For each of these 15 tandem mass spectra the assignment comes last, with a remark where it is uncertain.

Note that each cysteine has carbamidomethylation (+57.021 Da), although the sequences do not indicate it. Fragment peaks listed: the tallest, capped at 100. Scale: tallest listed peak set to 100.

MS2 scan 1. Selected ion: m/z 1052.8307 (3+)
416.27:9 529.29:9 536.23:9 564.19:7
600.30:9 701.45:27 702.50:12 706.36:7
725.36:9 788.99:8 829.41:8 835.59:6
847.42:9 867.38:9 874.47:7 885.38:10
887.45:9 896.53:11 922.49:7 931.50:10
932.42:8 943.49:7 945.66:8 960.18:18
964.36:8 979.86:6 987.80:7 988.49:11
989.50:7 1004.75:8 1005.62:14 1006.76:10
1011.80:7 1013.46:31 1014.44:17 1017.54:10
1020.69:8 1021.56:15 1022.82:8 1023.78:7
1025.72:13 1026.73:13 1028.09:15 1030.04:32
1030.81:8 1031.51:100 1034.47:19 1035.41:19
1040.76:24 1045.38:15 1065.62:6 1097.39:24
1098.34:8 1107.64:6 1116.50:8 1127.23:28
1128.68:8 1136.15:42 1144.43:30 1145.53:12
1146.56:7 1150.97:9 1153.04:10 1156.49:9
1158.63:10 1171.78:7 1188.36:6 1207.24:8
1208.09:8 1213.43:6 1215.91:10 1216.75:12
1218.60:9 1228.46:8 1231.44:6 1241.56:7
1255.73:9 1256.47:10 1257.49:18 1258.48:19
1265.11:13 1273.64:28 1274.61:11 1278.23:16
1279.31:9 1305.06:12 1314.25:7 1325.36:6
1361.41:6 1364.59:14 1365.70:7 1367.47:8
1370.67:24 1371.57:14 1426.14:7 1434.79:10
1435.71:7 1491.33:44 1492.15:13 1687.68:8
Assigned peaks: no assignments
Best candidate: no reliable match

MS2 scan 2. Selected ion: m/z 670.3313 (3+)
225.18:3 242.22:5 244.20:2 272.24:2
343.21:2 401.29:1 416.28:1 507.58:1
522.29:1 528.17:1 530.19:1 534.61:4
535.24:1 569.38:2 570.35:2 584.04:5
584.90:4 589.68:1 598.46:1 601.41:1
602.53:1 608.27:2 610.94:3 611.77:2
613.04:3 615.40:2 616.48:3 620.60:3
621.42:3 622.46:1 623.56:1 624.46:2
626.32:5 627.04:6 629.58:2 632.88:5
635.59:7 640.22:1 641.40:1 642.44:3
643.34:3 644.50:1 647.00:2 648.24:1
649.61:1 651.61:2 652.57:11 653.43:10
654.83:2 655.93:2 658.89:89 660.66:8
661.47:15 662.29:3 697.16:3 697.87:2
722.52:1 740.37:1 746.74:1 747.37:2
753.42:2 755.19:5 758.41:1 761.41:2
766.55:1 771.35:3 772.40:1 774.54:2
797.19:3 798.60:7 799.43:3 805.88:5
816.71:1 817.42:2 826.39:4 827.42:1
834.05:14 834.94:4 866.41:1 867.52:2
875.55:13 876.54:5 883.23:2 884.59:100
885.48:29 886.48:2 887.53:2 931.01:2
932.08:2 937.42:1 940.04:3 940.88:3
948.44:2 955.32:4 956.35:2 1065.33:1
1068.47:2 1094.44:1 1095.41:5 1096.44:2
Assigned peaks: no assignments
Best candidate: no confident match

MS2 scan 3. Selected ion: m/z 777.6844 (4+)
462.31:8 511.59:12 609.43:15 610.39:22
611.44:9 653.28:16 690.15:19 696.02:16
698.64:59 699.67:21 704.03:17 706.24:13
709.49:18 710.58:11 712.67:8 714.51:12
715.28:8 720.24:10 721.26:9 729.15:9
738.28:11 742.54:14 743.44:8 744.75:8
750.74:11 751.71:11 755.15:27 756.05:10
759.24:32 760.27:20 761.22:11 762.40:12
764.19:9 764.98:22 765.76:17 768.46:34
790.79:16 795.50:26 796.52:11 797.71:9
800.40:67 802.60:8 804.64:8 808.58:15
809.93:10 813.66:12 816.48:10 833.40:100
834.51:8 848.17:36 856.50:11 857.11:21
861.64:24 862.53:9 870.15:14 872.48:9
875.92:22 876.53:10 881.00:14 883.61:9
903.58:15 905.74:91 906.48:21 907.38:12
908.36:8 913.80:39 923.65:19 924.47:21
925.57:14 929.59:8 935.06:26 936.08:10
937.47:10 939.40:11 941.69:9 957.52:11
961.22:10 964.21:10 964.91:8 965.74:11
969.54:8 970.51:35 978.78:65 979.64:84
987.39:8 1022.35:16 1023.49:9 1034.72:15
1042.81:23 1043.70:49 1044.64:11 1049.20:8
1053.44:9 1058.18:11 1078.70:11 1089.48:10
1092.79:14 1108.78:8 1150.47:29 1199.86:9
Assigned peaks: no assignments
Best candidate: none found

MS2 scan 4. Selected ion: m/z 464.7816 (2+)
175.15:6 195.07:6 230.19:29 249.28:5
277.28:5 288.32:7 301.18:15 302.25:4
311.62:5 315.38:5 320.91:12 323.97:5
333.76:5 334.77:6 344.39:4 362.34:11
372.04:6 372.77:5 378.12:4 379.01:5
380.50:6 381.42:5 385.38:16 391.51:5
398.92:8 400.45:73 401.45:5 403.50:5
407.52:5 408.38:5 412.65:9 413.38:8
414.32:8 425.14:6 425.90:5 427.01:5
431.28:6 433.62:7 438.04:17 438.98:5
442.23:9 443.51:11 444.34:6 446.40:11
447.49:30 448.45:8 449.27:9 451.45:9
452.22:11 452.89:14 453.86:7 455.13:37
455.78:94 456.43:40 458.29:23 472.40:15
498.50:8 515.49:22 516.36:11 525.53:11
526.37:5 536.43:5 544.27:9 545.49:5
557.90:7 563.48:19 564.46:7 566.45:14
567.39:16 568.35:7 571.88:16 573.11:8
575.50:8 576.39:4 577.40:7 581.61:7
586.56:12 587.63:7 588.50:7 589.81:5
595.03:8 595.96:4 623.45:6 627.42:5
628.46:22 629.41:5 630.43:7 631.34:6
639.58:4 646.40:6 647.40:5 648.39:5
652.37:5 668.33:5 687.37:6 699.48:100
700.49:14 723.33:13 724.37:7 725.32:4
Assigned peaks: 175.15 is y1, 230.19 is b2, 288.32 is y2, 301.18 is b3, 414.32 is b4, 455.78 is parent-18^2, 515.49 is y4, 628.46 is y5, 629.41 is y5 isotope, 699.48 is y6, 700.49 is y6 isotope
Best candidate: TQALNLIR
Probability: 75%
Also possible: something unlisted (25%)

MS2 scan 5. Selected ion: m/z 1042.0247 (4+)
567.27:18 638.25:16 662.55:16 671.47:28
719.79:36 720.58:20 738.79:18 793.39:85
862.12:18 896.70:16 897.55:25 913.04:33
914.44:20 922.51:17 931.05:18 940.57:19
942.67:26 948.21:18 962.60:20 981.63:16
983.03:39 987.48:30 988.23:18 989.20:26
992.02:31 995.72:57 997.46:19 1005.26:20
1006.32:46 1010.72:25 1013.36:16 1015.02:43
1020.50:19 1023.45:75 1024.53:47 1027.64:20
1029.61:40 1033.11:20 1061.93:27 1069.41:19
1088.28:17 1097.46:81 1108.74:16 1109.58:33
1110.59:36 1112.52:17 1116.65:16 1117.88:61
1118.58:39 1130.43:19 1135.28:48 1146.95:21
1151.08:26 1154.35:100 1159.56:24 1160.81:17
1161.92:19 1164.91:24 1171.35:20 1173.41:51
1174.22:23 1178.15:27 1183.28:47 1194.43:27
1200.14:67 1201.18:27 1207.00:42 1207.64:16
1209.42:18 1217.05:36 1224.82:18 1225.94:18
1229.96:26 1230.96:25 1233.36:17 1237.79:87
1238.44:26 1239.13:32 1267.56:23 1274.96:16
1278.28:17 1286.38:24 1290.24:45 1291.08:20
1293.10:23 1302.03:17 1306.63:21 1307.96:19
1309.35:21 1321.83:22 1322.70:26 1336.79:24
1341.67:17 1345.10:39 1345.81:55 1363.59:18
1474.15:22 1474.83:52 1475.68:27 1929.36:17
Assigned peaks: no assignments
Best candidate: no peptide assigned

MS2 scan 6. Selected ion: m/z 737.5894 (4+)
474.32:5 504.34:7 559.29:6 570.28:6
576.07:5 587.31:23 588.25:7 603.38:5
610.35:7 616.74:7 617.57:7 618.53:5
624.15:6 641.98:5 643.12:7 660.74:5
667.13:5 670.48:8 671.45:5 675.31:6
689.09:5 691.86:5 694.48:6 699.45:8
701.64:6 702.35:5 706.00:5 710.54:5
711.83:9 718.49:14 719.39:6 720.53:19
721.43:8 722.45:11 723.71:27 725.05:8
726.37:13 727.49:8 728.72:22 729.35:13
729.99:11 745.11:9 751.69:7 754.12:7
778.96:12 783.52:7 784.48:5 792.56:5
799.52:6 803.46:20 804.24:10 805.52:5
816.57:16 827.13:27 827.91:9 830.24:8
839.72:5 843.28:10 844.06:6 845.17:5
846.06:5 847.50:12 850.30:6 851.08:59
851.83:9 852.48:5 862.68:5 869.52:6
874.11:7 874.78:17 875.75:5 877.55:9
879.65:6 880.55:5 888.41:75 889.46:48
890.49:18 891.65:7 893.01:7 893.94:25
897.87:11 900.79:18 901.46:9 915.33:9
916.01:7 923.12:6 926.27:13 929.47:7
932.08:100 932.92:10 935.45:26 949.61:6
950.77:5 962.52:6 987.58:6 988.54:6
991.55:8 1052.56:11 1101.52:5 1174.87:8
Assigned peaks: no assignments
Best candidate: no confident match

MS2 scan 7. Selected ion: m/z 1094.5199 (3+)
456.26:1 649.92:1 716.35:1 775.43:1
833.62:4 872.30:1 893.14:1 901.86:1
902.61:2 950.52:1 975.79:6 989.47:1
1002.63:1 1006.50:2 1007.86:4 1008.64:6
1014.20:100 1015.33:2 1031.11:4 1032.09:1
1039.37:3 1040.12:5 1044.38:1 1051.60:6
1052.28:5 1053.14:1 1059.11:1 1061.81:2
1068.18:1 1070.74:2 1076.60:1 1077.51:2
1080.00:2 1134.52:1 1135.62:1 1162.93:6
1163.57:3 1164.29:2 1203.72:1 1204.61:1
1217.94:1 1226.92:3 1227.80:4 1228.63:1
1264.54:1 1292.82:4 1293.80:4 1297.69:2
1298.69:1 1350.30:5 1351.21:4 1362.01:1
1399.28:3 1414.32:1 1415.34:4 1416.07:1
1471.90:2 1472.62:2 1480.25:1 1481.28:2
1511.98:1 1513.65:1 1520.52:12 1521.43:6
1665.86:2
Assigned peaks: no assignments
Best candidate: not identified

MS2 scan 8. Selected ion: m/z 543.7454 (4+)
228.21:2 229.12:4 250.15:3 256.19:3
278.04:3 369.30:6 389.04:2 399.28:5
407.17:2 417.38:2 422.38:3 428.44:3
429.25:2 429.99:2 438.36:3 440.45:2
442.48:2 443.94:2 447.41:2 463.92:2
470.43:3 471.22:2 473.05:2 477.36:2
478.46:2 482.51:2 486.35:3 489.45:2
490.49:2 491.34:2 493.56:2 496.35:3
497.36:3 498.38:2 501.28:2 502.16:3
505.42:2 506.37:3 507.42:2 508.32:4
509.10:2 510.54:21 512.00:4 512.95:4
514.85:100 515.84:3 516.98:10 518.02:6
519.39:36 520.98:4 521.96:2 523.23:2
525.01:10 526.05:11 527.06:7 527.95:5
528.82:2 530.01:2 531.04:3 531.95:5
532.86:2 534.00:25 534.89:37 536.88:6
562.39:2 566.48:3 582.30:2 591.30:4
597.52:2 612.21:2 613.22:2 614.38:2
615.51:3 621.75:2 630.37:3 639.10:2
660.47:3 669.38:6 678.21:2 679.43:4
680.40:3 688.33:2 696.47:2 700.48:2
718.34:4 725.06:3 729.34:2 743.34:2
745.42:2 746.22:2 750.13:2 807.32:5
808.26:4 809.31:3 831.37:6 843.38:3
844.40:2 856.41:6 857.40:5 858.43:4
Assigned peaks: no assignments
Best candidate: not identified

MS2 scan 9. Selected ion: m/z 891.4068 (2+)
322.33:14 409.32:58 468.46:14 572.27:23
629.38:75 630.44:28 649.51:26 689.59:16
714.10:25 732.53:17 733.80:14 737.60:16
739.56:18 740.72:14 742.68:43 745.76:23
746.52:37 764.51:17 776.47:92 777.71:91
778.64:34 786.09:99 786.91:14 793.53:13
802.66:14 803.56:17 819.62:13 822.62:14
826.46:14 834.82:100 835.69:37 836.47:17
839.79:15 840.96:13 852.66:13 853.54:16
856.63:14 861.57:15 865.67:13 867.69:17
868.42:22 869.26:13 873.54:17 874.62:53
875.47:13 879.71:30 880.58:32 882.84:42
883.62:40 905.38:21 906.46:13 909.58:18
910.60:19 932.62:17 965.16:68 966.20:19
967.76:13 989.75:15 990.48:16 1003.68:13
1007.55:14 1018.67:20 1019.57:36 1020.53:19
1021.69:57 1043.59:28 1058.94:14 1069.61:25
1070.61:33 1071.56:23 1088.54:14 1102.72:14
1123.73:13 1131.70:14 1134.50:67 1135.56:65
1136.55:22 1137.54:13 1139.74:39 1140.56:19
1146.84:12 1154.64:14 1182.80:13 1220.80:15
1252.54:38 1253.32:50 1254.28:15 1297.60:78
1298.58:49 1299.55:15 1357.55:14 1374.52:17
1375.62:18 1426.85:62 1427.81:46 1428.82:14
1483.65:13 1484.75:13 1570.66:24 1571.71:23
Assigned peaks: no assignments
Best candidate: unknown

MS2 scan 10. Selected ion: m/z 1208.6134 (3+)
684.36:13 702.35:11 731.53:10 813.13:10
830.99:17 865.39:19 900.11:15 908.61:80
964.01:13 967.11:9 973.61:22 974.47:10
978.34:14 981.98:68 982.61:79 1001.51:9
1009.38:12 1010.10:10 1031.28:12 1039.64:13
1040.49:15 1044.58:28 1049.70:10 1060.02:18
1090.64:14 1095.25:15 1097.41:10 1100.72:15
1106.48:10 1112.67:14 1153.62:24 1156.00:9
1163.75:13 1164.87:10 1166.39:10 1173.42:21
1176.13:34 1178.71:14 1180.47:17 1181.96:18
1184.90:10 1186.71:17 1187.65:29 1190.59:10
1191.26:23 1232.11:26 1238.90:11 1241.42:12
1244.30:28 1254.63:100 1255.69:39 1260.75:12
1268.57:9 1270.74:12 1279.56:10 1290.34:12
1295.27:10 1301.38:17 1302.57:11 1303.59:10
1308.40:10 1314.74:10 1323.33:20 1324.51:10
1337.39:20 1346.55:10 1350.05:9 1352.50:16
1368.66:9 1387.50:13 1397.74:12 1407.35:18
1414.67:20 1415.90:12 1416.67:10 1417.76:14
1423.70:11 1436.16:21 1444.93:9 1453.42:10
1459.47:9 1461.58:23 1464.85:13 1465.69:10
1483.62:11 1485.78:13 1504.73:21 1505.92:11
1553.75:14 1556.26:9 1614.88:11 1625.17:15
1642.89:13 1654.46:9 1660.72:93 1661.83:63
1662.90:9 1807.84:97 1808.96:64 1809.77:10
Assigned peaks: no assignments
Best candidate: no peptide assigned

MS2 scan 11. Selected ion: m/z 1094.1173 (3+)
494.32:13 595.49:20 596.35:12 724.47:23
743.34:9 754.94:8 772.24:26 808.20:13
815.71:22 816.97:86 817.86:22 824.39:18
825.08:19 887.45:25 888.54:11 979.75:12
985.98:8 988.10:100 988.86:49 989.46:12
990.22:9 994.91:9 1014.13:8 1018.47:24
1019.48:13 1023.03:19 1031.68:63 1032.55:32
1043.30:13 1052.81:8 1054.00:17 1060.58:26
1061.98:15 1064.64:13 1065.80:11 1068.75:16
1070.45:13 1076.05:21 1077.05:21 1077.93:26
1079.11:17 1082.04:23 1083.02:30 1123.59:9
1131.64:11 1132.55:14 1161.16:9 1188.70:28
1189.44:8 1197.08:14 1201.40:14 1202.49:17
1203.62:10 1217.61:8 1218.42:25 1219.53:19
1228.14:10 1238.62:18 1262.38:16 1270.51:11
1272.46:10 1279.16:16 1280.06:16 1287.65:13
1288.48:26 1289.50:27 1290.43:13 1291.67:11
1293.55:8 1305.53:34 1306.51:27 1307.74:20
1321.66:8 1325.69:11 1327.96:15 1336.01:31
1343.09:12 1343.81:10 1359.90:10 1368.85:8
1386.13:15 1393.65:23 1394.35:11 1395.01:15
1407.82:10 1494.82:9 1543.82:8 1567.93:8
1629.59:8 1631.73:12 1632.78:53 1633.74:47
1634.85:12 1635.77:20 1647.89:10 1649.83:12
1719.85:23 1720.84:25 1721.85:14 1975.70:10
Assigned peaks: 1131.64 is y21^2, 1272.46 is b12-17, 1289.50 is b12, 1290.43 is b12 isotope, 1336.01 is b25-18^2, 1567.93 is b29^2
Best candidate: DDDENDDVTGNVGVSEDENALENIESNEDK
Probability: 40%
Also possible: something unlisted (60%)

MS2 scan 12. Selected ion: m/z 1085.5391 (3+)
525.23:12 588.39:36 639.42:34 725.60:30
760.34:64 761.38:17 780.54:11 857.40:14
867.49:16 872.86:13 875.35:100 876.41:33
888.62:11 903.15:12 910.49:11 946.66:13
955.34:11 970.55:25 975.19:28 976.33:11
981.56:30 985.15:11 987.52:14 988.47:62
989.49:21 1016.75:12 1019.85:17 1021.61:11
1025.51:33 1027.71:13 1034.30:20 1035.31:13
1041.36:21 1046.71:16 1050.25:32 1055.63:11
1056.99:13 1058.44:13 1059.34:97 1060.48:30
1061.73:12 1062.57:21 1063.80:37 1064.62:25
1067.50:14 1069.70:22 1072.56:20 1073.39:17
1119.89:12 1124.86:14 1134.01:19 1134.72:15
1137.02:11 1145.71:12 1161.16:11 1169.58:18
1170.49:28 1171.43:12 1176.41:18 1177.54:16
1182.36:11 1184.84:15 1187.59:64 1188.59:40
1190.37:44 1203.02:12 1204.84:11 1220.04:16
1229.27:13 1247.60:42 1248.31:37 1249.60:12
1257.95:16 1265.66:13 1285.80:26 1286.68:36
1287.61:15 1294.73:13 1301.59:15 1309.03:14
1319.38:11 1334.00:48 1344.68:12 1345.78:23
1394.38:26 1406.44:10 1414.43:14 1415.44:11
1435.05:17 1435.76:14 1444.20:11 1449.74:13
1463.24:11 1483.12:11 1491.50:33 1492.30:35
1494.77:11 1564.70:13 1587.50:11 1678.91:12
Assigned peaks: no assignments
Best candidate: unassigned

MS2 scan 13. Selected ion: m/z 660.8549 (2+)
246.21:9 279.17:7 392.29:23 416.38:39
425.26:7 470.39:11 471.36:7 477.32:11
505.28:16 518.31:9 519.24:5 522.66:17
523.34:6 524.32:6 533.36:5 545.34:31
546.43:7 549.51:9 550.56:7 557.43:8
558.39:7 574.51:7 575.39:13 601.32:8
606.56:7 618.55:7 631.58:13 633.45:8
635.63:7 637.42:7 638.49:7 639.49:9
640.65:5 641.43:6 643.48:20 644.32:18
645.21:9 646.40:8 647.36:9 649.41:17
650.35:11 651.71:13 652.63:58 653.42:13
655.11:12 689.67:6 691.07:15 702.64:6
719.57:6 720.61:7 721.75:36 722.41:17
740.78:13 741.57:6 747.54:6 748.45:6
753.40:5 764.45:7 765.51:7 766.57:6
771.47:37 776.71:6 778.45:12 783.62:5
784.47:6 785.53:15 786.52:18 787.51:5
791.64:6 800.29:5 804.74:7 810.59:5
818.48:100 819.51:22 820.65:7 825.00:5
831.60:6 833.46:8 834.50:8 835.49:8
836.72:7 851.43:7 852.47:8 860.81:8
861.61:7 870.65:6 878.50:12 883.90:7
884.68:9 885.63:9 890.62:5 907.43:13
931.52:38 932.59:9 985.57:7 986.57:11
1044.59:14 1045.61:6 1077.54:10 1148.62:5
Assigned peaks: 470.39 is y4, 518.31 is b5-18, 557.43 is y5, 651.71 is parent-18^2, 764.45 is b7, 785.53 is y7, 833.46 is b8-18, 851.43 is b8, 884.68 is y8, 985.57 is y9, 1148.62 is y10
Best candidate: DGYTVDLSPLIK
Probability: 80%
Also possible: something unlisted (20%)

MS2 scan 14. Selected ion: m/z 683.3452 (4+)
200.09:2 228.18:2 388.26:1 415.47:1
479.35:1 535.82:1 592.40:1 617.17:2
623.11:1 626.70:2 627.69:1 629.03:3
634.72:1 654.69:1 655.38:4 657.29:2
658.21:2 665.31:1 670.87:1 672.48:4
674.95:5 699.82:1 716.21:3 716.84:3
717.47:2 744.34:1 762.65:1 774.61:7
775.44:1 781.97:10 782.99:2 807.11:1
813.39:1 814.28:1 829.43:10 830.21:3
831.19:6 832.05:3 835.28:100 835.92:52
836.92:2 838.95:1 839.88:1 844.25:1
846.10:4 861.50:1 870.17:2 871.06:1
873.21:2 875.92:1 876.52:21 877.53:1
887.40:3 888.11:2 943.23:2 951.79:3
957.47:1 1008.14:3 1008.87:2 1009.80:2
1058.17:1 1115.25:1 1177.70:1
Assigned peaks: no assignments
Best candidate: unassigned

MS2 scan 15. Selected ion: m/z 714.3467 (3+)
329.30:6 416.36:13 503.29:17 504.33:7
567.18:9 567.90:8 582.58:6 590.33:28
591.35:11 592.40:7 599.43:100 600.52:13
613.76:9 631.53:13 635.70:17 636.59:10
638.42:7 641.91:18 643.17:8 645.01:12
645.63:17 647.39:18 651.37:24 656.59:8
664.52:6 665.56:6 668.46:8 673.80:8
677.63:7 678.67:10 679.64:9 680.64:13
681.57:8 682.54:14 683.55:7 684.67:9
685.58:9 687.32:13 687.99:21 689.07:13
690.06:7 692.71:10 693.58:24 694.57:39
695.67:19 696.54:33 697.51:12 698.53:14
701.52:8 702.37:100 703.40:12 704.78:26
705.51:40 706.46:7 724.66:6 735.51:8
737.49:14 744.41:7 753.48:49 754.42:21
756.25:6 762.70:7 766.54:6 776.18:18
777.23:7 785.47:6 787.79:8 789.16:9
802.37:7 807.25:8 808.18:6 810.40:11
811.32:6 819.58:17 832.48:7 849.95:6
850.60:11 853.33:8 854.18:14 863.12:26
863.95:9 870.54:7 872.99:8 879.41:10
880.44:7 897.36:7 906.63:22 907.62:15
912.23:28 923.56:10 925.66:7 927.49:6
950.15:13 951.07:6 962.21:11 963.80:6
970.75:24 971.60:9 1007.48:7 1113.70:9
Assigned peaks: no assignments
Best candidate: no reliable match

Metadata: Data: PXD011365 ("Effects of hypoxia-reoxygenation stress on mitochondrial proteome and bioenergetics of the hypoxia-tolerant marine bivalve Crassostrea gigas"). Biological source: Magallana gigas. The enzyme used for digestion was trypsin. Fragment masses are of low resolution, good to about 0.5 m/z.